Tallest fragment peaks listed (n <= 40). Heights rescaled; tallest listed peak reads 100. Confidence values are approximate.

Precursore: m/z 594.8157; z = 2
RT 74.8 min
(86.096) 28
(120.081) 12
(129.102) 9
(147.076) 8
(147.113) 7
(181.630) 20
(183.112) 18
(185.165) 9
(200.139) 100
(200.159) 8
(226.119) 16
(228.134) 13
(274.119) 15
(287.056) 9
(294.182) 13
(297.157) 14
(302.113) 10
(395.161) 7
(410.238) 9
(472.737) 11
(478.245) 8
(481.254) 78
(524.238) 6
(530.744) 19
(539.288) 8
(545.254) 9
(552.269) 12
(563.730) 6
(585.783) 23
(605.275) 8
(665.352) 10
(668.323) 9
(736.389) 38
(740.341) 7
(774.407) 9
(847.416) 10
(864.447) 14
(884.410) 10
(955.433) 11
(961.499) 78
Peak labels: 147.113 y(1), 294.182 y(2), 552.269 y(4), 665.352 y(5), 736.389 y(6), 864.447 y(7), 961.499 y(8), 481.254 y(8)^2, 228.134 b(2), 129.102 y(1)-H2O, 847.416 y(7)-NH3, 472.737 y(8)-NH3^2, 200.139 a(2), 226.119 internal PQ, 297.157 internal PQA, 410.238 internal IPQA, 668.323 internal PQAIEE, 86.096 imm. L/I, 120.081 imm. F
Candidate: NIPQAIEEFK, confident, 99%
Modified residues: none | Chemical formula: C54H85N13O17 | Mass error: -1.5 ppm | Backbone bonds with an ion: 7 of 9 | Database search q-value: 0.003 | Cleavage: one end was not made by the enzyme | Residues whose order the peaks leave open: N1-I2

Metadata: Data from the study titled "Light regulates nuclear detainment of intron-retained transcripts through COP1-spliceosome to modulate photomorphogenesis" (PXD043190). Taxonomy: Arabidopsis thaliana. Experimental condition: genotype: DCS1 overexpression (YFP tag); treatment: immunoprecipitation bait DCS1 (YFP tag). The peptides come from proteins digested with trypsin. Data were collected with HCD fragmentation on Orbitrap Fusion.